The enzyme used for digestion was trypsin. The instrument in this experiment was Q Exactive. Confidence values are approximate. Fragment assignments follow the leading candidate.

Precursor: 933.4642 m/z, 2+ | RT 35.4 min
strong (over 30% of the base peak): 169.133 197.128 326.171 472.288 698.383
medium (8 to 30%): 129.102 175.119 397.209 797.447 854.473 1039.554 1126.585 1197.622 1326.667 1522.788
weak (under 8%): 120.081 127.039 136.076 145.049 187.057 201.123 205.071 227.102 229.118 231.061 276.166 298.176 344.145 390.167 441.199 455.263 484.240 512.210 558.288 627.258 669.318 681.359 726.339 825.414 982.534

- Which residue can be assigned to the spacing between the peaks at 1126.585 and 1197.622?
  The interval measures 71.037 and matches alanine (A), residue mass 71.037.

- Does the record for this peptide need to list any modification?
  No reportable modification.

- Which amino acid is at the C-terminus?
  Arginine, R.

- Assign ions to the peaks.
  y6 at 698.383; y4 at 472.288; internal PV-28 at 169.133; internal DIP at 326.171; internal PV at 197.128; y11 at 1126.585; y8 at 854.473; y12 at 1197.622; y10 at 1039.554; internal PVEA at 397.209; y13 at 1326.667; y1 at 175.119; y15 at 1522.788; y7 at 797.447; y4-17 at 455.263; b4 at 441.199; y2 at 276.166; b3 at 344.145; b2 at 231.061; y9 at 982.534; y6-17 at 681.359; internal DI at 229.118; internal PVEAS at 484.240; internal VT at 201.123; internal PE at 227.102; internal PVT at 298.176

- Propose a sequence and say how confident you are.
  1. DDIPVEASGQGVPEPVTR, 0.99

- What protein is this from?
  ATP-dependent RNA helicase DED1 (CC77DRAFT_1083510, A0A177D2G0, Alternaria alternata), residues 173 to 190 (other genes whose proteins hold it: 1).

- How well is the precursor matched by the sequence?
  Taking 933.4656 as the calculated m/z, the error equals -1.5 ppm.